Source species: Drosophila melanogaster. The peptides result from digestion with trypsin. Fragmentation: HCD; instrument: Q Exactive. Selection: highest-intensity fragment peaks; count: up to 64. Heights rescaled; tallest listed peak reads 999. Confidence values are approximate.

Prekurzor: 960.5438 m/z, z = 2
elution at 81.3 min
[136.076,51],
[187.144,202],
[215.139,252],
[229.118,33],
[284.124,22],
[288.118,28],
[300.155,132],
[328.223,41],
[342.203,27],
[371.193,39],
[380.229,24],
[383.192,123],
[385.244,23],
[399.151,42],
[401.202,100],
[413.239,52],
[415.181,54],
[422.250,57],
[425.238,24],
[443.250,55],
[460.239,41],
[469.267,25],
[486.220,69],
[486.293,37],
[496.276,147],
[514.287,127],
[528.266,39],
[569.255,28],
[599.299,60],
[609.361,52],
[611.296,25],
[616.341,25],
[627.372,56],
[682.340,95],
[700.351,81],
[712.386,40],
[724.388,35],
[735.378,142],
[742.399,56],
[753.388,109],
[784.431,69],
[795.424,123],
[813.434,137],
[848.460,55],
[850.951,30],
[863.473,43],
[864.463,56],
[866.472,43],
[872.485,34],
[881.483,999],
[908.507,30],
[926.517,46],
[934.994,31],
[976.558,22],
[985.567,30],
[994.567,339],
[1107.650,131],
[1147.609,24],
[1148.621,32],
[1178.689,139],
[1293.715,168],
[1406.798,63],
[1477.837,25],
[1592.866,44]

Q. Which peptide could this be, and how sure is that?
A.
#1 TLIDALDAILPPARPTDK (99%)

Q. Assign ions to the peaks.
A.
y4: 460.239
y5: 616.341
y7: 784.431
y8: 881.483
y9: 994.567
y10: 1107.650
y11: 1178.689
y12: 1293.715
y13: 1406.798
y14: 1477.837
y15: 1592.866
b2: 215.139
b3: 328.223
b4: 443.250
b5: 514.287
b6: 627.372
b7: 742.399
b8: 813.434
b9: 926.517
y8-H2O: 863.473
y8-NH3: 864.463
y9-H2O: 976.558
b4-H2O: 425.238
b5-H2O: 496.276
b6-H2O: 609.361
b7-H2O: 724.388
b8-H2O: 795.424
b9-H2O: 908.507
a2: 187.144
a5: 486.293
internal ID: 229.118
internal IDA: 300.155
internal LID: 342.203
internal ALDA: 371.193
internal LIDA: 413.239
internal DALD: 415.181
internal PPAR: 422.250

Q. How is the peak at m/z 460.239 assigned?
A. You are looking at y4 at m/z 460.239, which corresponds to the last 4 residues (PTDK), charge 1+.